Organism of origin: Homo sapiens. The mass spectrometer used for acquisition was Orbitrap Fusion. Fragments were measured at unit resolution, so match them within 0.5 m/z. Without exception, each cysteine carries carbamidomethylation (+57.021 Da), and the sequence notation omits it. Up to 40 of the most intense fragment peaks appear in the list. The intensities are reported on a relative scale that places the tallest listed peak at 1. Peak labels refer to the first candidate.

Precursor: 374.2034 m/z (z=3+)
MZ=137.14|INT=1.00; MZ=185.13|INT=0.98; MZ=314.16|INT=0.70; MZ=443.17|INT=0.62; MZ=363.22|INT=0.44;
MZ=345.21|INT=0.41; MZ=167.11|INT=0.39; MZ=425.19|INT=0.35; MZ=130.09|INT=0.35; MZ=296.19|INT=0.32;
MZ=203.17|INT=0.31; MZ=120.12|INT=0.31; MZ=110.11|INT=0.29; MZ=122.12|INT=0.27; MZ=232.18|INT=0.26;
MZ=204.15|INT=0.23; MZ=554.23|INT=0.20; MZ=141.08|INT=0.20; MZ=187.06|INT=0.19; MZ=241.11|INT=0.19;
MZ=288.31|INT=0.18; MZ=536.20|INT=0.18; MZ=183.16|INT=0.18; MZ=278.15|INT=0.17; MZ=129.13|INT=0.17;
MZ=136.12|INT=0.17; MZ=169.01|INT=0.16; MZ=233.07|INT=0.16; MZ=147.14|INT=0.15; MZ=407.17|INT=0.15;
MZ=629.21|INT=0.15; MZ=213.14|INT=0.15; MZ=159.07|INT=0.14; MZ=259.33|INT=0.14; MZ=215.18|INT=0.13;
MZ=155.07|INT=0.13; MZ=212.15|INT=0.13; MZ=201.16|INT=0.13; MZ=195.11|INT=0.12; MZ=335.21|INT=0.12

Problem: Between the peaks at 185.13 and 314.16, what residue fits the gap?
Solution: The gap is 129.03, which matches glutamate (E), residue mass 129.04.

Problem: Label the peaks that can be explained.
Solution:
185.13 → y1
314.16 → y2
443.17 → y3
629.21 → y5
363.22 → b3
167.11 → y1-H2O
232.18 → b2-H2O
345.21 → b3-H2O
335.21 → a3

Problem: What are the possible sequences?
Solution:
1. K(+8)LLEGEEER(+10) (99%)

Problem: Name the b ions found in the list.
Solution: b3.